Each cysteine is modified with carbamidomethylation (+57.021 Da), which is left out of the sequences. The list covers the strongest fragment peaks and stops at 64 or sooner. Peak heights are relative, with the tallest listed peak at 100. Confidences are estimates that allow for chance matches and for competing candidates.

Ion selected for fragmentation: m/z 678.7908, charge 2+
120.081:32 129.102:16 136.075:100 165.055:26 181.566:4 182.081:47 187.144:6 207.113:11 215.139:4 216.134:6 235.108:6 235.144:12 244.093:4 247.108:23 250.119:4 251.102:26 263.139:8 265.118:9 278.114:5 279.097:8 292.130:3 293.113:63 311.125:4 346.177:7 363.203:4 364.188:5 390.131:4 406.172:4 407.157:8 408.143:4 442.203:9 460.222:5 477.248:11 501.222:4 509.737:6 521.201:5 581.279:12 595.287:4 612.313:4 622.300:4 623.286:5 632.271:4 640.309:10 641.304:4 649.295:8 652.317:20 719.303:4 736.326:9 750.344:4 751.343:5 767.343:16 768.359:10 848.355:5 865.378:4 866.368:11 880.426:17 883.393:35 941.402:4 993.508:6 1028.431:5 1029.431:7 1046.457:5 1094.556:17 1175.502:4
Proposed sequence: FSKNYQDYEY
Confidence: 0.99
Modified residues: none | Molecular formula: C63H81N13O21 | Error: +0.0 ppm | Matched intensity: 64% | Organism: Homo sapiens | Stretches of unproven order: F1-S2, Q6-D7
Assignments:
120.081	F immonium
136.075	Y immonium
182.081	y1
207.113	a2
216.134	internal SK
235.108	b2
244.093	internal QD
250.119	internal NY-CO
251.102	internal DY-CO
278.114	internal NY
279.097	internal DY
292.130	internal YQ
293.113	y2-H2O
311.125	y2
346.177	b3-NH3
363.203	b3
390.131	internal DYE-H2O
406.172	internal NYQ
407.157	internal YQD
408.143	internal DYE
442.203	b7++
460.222	b4-NH3
477.248	b4
521.201	internal NYQD
612.313	a5
622.300	b5-H2O
623.286	b5-NH3
640.309	b5
751.343	b6-NH3
865.378	b7-H2O
866.368	b7-NH3
883.393	b7
1029.431	b8-NH3
1046.457	b8
1175.502	b9

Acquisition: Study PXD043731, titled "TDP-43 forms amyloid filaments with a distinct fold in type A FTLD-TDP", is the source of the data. organism=Homo sapiens. Digestion: chymotrypsin. The mass spectrometer used was Orbitrap Eclipse, with HCD as the fragmentation method.